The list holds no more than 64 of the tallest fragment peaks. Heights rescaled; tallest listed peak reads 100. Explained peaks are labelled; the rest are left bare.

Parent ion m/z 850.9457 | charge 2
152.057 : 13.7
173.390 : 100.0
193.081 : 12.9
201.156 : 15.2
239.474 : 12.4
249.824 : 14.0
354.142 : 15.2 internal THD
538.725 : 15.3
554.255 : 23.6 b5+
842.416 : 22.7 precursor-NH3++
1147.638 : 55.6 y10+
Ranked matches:
1) SITHDPHNQLQALAR (60%)

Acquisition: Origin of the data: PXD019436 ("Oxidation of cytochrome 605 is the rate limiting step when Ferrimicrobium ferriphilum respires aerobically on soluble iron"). The analysed material came from Ferrimicrobium acidiphilum DSM 19497. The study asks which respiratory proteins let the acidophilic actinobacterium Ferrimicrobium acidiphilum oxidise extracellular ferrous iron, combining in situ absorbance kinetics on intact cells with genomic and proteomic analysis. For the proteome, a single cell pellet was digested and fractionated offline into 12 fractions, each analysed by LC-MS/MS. Conditions of this sample: run type: fraction series; strain: DSM 19497; material: cells; fraction: basic reverse phase fraction 09. The peptides result from digestion with trypsin. Spectra were acquired by HCD fragmentation; the instrument was Orbitrap Fusion.